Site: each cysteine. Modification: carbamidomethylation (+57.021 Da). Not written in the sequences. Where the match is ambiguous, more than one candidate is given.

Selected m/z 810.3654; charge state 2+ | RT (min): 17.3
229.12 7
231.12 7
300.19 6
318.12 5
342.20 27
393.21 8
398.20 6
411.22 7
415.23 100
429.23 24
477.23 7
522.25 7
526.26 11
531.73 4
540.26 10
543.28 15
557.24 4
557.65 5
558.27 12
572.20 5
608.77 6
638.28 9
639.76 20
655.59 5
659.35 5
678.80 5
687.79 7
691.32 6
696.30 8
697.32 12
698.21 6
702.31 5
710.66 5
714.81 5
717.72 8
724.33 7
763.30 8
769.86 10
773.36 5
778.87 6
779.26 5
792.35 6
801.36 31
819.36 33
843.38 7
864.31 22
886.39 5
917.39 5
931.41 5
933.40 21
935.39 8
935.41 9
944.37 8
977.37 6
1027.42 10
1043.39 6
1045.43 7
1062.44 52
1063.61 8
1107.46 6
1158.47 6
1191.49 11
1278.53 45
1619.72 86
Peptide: EVLSEENEM[Oxidation]QPNGK - 99%
Calculated mass: 1618.7145 Da
Explained intensity: 67%
Backbone bonds with an ion: 8 of 13
Taxon: Bos taurus
Measured neutral mass: 1618.716 Da
Assigned peaks: y4 at 415.23 | y5 +Q at 543.28 | y7 +EM[Oxidation] at 819.36 | y8 +N at 933.40 | y9 +E at 1062.44 | y9++ at 531.73 | y10 +E at 1191.49 | y11 +S at 1278.53 | y11++ at 639.76 | y12++ +L at 696.30 | b2 +EV at 229.12 | b3 +L at 342.20 | b4 +S at 429.23 | b5 +E at 558.27 | b7 +EN at 801.36 | y4-NH3 at 398.20 | y5-NH3 at 526.26 | y9-NH3 at 1045.43 | y12-NH3++ at 687.79 | b4-H2O at 411.22 | b5-H2O at 540.26 | a7 at 773.36 | precursor at 1619.72 | int(VLS) at 300.19

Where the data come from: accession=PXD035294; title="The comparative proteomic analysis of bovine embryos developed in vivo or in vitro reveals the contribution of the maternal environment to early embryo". The sample under study is from Bos taurus. Digestion of the proteins employed trypsin. Spectra from timsTOF.